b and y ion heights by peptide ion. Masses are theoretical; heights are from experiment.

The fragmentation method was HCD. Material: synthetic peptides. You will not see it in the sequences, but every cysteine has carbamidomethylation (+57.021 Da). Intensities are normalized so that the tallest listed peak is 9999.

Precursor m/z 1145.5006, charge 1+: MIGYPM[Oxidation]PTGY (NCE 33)
x:437.203 | rel:9999 | ion:y4
x:681.291 | rel:3300 | ion:y6
x:302.153 | rel:1400 | ion:b3
x:245.132 | rel:800 | ion:b2
x:340.150 | rel:800 | ion:y3
x:584.238 | rel:600 | ion:y5
x:182.081 | rel:300 | ion:y1
x:239.103 | rel:200 | ion:y2
x:562.269 | rel:200 | ion:b5
x:709.305 | rel:200 | ion:b6
x:844.355 | rel:100 | ion:y7

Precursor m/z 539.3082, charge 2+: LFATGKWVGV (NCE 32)
x:261.160 | rel:9999 | ion:b2
x:817.457 | rel:8398 | ion:y8
x:746.420 | rel:5400 | ion:y7
x:175.108 | rel:3701 | ion:y2
x:118.086 | rel:3200 | ion:y1
x:645.372 | rel:2900 | ion:y6
x:964.525 | rel:1600 | ion:y9
x:332.197 | rel:1100 | ion:b3
x:460.255 | rel:1000 | ion:y4
x:588.350 | rel:1000 | ion:y5
x:903.509 | rel:900 | ion:b8

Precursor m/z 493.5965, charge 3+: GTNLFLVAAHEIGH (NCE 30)
x:473.759 | rel:9999 | ion:y9 2+
x:547.293 | rel:9701 | ion:y10 2+
x:734.358 | rel:9301 | ion:y7
x:417.217 | rel:8900 | ion:y8 2+
x:833.426 | rel:6401 | ion:y8
x:367.683 | rel:4799 | ion:y7 2+
x:592.284 | rel:3999 | ion:y5
x:156.077 | rel:3899 | ion:y1
x:663.321 | rel:3899 | ion:y6
x:273.119 | rel:3798 | ion:b3
x:159.076 | rel:3000 | ion:b2
x:603.835 | rel:2500 | ion:y11 2+
x:213.098 | rel:2400 | ion:y2
x:946.510 | rel:2400 | ion:y9
x:296.646 | rel:1899 | ion:y5 2+
x:332.164 | rel:1800 | ion:y6 2+
x:455.225 | rel:1800 | ion:y4
x:326.182 | rel:1500 | ion:y3
x:660.857 | rel:1500 | ion:y12 2+
x:386.203 | rel:1400 | ion:b4
x:1093.579 | rel:1200 | ion:y10
x:533.272 | rel:200 | ion:b5

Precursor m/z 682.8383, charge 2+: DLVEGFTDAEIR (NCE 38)
x:229.118 | rel:9999 | ion:b2
x:908.447 | rel:6562 | ion:y8
x:488.283 | rel:5156 | ion:y4
x:1037.490 | rel:5156 | ion:y9
x:288.203 | rel:4218 | ion:y2
x:175.119 | rel:3593 | ion:y1
x:704.357 | rel:2500 | ion:y6
x:851.426 | rel:1406 | ion:y7
x:603.310 | rel:1250 | ion:y5
x:1136.558 | rel:1094 | ion:y10
x:328.187 | rel:937 | ion:b3
x:417.246 | rel:312 | ion:y3

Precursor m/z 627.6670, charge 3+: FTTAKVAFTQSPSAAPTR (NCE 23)
x:699.378 | rel:9999 | ion:y7
x:350.193 | rel:8900 | ion:y7 2+
x:786.410 | rel:3401 | ion:y8
x:393.709 | rel:2600 | ion:y8 2+
x:591.811 | rel:2500 | ion:b11 2+
x:816.939 | rel:1800 | ion:y16 2+
x:1182.615 | rel:1800 | ion:b11
x:249.123 | rel:1600 | ion:b2
x:602.326 | rel:1600 | ion:y6
x:548.295 | rel:1500 | ion:b10 2+
x:373.219 | rel:1100 | ion:y3
x:444.257 | rel:1100 | ion:y4
x:866.477 | rel:1100 | ion:b8
x:515.294 | rel:1000 | ion:y5
x:967.525 | rel:900 | ion:b9
x:1095.583 | rel:800 | ion:b10
x:719.409 | rel:700 | ion:b7
x:867.463 | rel:600 | ion:y17 2+
x:914.469 | rel:500 | ion:y9
x:508.262 | rel:400 | ion:y10 2+
x:457.738 | rel:300 | ion:y9 2+
x:484.266 | rel:300 | ion:b9 2+
x:549.303 | rel:300 | ion:b5
x:648.372 | rel:300 | ion:b6
x:766.415 | rel:300 | ion:y15 2+
x:421.208 | rel:200 | ion:b4
x:581.796 | rel:200 | ion:y11 2+
x:730.896 | rel:200 | ion:y14 2+
x:1015.517 | rel:100 | ion:y10

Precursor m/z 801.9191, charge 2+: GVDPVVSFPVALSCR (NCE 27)
x:802.424 | rel:9999 | ion:y7
x:1036.524 | rel:8900 | ion:y9
x:1135.593 | rel:4299 | ion:y10
x:666.361 | rel:3501 | ion:y12 2+
x:949.492 | rel:3000 | ion:y8
x:567.314 | rel:2099 | ion:b6
x:468.245 | rel:1600 | ion:b5
x:801.414 | rel:1600 | ion:b8
x:1331.714 | rel:1000 | ion:y12
x:369.177 | rel:900 | ion:b4
x:422.182 | rel:900 | ion:y3
x:654.346 | rel:700 | ion:b7
x:272.124 | rel:600 | ion:b3
x:606.303 | rel:600 | ion:y5
x:1234.661 | rel:600 | ion:y11
x:157.097 | rel:500 | ion:b2
x:535.266 | rel:500 | ion:y4
x:723.874 | rel:400 | ion:y13 2+
x:705.371 | rel:300 | ion:y6
x:335.150 | rel:200 | ion:y2
x:1446.741 | rel:200 | ion:y13
x:175.119 | rel:100 | ion:y1
x:401.716 | rel:100 | ion:y7 2+
x:773.408 | rel:100 | ion:y14 2+

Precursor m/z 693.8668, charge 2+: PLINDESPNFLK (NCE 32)
x:211.144 | rel:9999 | ion:b2
x:1063.505 | rel:5698 | ion:y9
x:1176.589 | rel:4699 | ion:y10
x:618.361 | rel:3798 | ion:y5
x:705.393 | rel:2300 | ion:y6
x:949.463 | rel:2199 | ion:y8
x:834.436 | rel:1600 | ion:y7
x:324.228 | rel:1200 | ion:b3
x:147.113 | rel:1000 | ion:y1
x:260.197 | rel:1000 | ion:y2
x:980.468 | rel:1000 | ion:b9
x:1289.674 | rel:1000 | ion:y11
x:407.265 | rel:700 | ion:y3
x:553.298 | rel:700 | ion:b5
x:438.271 | rel:600 | ion:b4
x:769.373 | rel:600 | ion:b7
x:682.341 | rel:300 | ion:b6
x:1127.537 | rel:300 | ion:b10
x:521.308 | rel:200 | ion:y4

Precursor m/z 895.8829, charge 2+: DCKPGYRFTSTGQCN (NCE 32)
x:293.091 | rel:9999 | ion:y2
x:276.065 | rel:9901 | ion:b2
x:1387.606 | rel:9799 | ion:y12
x:133.061 | rel:5898 | ion:y1
x:758.354 | rel:3300 | ion:y13 2+
x:829.856 | rel:2400 | ion:b14 2+
x:838.369 | rel:2199 | ion:y14 2+
x:749.841 | rel:2099 | ion:b13 2+
x:694.307 | rel:1600 | ion:y12 2+
x:1125.515 | rel:1200 | ion:b9
x:1070.468 | rel:1100 | ion:y9
x:685.812 | rel:1000 | ion:b12 2+
x:1290.553 | rel:900 | ion:y11
x:1498.674 | rel:900 | ion:b13
x:404.160 | rel:700 | ion:b3
x:877.398 | rel:700 | ion:b7
x:421.150 | rel:600 | ion:y3
x:478.171 | rel:600 | ion:y4
x:579.219 | rel:600 | ion:y5
x:501.213 | rel:500 | ion:b4

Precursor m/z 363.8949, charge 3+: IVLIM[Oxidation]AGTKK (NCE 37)
x:213.160 | rel:9999 | ion:b2
x:504.314 | rel:8442 | ion:y5
x:651.349 | rel:5971 | ion:y6
x:275.208 | rel:5585 | ion:y2
x:433.277 | rel:4804 | ion:y4
x:147.113 | rel:3635 | ion:y1
x:326.244 | rel:2337 | ion:b3
x:376.255 | rel:1817 | ion:y3
x:764.433 | rel:1688 | ion:y7
x:382.720 | rel:1039 | ion:y7 2+
x:326.178 | rel:779 | ion:y6 2+
x:439.262 | rel:260 | ion:y8 2+
x:439.328 | rel:260 | ion:b4
x:657.400 | rel:260 | ion:b6
x:877.518 | rel:260 | ion:y8

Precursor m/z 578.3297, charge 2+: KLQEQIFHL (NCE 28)
x:887.499 | rel:9999 | ion:b7
x:512.782 | rel:8598 | ion:b8 2+
x:269.161 | rel:7900 | ion:y2
x:914.473 | rel:5400 | ion:y7
x:1027.557 | rel:5097 | ion:y8
x:416.229 | rel:3100 | ion:y3
x:740.430 | rel:3000 | ion:b6
x:786.414 | rel:2700 | ion:y6
x:499.287 | rel:1700 | ion:b4
x:242.186 | rel:1300 | ion:b2
x:657.372 | rel:1200 | ion:y5
x:370.245 | rel:1000 | ion:b3
x:529.313 | rel:900 | ion:y4
x:627.346 | rel:900 | ion:b5
x:132.102 | rel:500 | ion:y1
x:457.740 | rel:400 | ion:y7 2+
x:1024.557 | rel:400 | ion:b8
x:314.177 | rel:300 | ion:b5 2+
x:370.719 | rel:300 | ion:b6 2+
x:514.282 | rel:300 | ion:y8 2+

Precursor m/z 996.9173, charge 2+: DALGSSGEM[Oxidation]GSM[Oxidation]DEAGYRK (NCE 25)
x:939.404 | rel:9999 | ion:y18 2+
x:847.343 | rel:8700 | ion:y16 2+
x:903.885 | rel:6298 | ion:y17 2+
x:818.833 | rel:4699 | ion:y15 2+
x:723.378 | rel:4299 | ion:y6
x:1129.494 | rel:3899 | ion:y10
x:775.317 | rel:3601 | ion:y14 2+
x:523.299 | rel:2500 | ion:y4
x:594.336 | rel:2500 | ion:y5
x:1276.530 | rel:2400 | ion:y11
x:1693.679 | rel:2199 | ion:y16
x:1462.594 | rel:2099 | ion:y13
x:1549.626 | rel:1800 | ion:y14
x:303.214 | rel:1600 | ion:y2
x:923.865 | rel:1500 | ion:b18 2+
x:731.800 | rel:1400 | ion:y13 2+
x:300.155 | rel:1300 | ion:b3
x:838.405 | rel:1200 | ion:y7
x:187.071 | rel:1000 | ion:b2
x:357.177 | rel:1000 | ion:b4
x:1270.456 | rel:1000 | ion:b13
x:1072.473 | rel:900 | ion:y9
x:1399.499 | rel:900 | ion:b14
x:444.209 | rel:800 | ion:b5
x:531.241 | rel:800 | ion:b6
x:717.305 | rel:800 | ion:b8
x:985.441 | rel:800 | ion:y8

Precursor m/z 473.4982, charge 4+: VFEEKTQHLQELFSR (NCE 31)
x:409.219 | rel:9999 | ion:y3
x:779.405 | rel:8998 | ion:y6
x:651.346 | rel:8900 | ion:y5
x:597.972 | rel:8798 | ion:y14 3+
x:522.303 | rel:6498 | ion:y4
x:758.399 | rel:5497 | ion:y12 2+
x:892.489 | rel:4799 | ion:y7
x:262.151 | rel:4599 | ion:y2
x:175.119 | rel:4299 | ion:y1
x:629.831 | rel:4299 | ion:y10 2+
x:693.878 | rel:3999 | ion:y11 2+
x:247.144 | rel:3100 | ion:b2
x:515.277 | rel:1800 | ion:y8 2+
x:620.820 | rel:1700 | ion:b10 2+
x:822.921 | rel:1600 | ion:y13 2+
x:500.248 | rel:1300 | ion:b8 2+
x:685.341 | rel:1100 | ion:b11 2+

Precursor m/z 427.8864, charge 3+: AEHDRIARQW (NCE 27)
x:541.286 | rel:9999 | ion:y8 2+
x:605.807 | rel:3100 | ion:y9 2+
x:472.757 | rel:1899 | ion:y7 2+
x:415.243 | rel:900 | ion:y6 2+
x:201.087 | rel:700 | ion:b2
x:305.141 | rel:300 | ion:b5 2+
x:560.294 | rel:300 | ion:y4
x:338.146 | rel:200 | ion:b3
x:673.378 | rel:200 | ion:y5
x:475.252 | rel:100 | ion:b8 2+
x:489.257 | rel:100 | ion:y3
x:539.281 | rel:100 | ion:b9 2+

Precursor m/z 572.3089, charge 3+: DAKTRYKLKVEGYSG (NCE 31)
x:572.315 | rel:9999 | ion:b5
x:776.928 | rel:3601 | ion:b13 2+
x:163.071 | rel:3300 | ion:y2
x:695.396 | rel:600 | ion:b12 2+
x:764.928 | rel:600 | ion:y13 2+
x:666.885 | rel:500 | ion:b11 2+
x:700.880 | rel:500 | ion:y12 2+
x:820.444 | rel:500 | ion:b14 2+
x:187.071 | rel:400 | ion:b2
x:602.364 | rel:400 | ion:b10 2+
x:326.135 | rel:200 | ion:y3
x:432.240 | rel:200 | ion:b7 2+
x:488.782 | rel:200 | ion:b8 2+
x:552.830 | rel:200 | ion:b9 2+
x:852.446 | rel:100 | ion:y8